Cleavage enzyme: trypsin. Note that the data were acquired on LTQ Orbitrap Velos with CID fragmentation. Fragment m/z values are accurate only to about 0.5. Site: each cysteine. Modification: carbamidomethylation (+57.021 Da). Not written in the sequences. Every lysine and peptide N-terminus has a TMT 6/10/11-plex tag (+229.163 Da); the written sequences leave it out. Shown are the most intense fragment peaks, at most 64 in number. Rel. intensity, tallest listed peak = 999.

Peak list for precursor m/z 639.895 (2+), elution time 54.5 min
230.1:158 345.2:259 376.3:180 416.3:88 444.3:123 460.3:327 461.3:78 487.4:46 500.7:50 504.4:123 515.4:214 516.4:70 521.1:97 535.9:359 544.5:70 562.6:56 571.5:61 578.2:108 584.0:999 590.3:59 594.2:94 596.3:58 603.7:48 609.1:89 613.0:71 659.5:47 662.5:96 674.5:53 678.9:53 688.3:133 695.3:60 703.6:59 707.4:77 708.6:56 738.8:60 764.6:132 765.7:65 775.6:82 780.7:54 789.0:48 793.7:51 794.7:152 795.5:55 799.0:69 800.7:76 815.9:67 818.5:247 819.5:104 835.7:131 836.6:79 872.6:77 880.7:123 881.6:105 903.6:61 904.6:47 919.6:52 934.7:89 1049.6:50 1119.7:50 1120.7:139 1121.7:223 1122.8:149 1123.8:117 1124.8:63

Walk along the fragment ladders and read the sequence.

Neutral precursor mass: 1277.775 Da, from m/z 639.895 at charge 2+.

y series, read from the C-terminus, beginning at water plus a proton (19.018):
y1 376.3: +357.3 = K(+229.16)
y2 504.4: +128.1 = Q
y4 764.6: +260.2 = a gap, perhaps E + M, or F + L/I, or L/I + M(+15.99), or P + Y
y5 835.7: +71.1 = A
y6 934.7: +99.0 = V
Subtracting the last y ion from MH+: 344.1 = D with the terminal +229.16

b fragments, read from the N-terminus, starting with one proton (1.007):
b1 345.2: +344.2 = D with the terminal +229.16
b2 444.3: +99.1 = V
b3 515.4: +71.1 = A
b4 662.5: +147.1 = F
b5 775.6: +113.1 = L/I
b6 903.6: +128.0 = Q
From the last b ion to the whole peptide (MH+ - H2O): 357.2 = K(+229.16)

The matched peptide reads DVAFLQK and has a calculated mass of 1277.775 Da. The steps do not tell L from I, so the letters chosen there are not shown by the ladders.

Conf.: very strong
Identified fragments:
376.3: y1+
504.4: y2+
764.6: y4+
835.7: y5+
934.7: y6+
345.2: b1+
444.3: b2+
515.4: b3+
662.5: b4+
775.6: b5+
903.6: b6+
818.5: y5-NH3+
416.3: a2+
516.4: b3+ M+1
765.7: y4+ M+1
819.5: y5-NH3+ M+1
836.6: y5+ M+1